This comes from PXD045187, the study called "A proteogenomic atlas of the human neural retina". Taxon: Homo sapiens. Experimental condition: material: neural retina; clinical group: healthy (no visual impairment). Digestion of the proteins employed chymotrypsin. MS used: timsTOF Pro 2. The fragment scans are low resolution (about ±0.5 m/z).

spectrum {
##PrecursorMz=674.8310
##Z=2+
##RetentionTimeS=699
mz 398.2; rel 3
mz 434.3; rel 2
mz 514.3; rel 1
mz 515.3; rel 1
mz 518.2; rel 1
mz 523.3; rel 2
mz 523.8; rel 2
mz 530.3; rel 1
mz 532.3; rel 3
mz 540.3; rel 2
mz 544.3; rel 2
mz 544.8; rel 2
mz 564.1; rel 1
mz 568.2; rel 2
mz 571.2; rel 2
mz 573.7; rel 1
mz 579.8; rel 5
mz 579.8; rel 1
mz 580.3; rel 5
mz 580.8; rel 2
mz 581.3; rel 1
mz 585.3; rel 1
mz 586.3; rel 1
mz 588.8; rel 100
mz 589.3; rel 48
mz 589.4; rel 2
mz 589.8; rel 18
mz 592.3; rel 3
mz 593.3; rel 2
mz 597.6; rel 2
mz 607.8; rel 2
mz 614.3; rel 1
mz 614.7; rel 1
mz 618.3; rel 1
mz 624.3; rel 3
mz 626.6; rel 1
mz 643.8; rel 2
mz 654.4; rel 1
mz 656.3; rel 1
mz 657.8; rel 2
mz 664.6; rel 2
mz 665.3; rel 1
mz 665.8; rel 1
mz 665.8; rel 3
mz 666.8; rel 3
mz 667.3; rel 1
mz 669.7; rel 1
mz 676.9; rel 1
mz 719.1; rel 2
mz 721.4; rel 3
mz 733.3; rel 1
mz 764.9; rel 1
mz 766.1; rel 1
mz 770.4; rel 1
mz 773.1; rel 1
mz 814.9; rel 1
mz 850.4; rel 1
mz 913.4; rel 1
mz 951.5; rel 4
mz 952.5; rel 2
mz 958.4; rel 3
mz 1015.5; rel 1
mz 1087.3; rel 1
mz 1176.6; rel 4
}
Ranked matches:
  TAPQTEETGKSSL | confident, 99%
Formula: C55H93N15O24
Monoisotopic mass: 1347.6518 Da
Precursor mass error: -3.2 ppm
Bond coverage: 5 of 12
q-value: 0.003
From protein: Microtubule-associated protein 1A (MAP1A, P78559)
Measured neutral mass: 1347.647 Da
Stretches of unproven order: P3-Q4, T5-E6, T8-L13
Assigned peaks:
| m/z | ion |
|---|---|
| 592.3 | y6 |
| 721.4 | y7 |
| 951.5 | y9 |
| 1176.6 | y11 |
| 588.8 | y11^2+ |
| 624.3 | y12^2+ |
| 398.2 | b4 |
| 579.8 | y11-18^2+ |
| 665.8 | prec-18^2+ |
| 952.5 | y9 13C |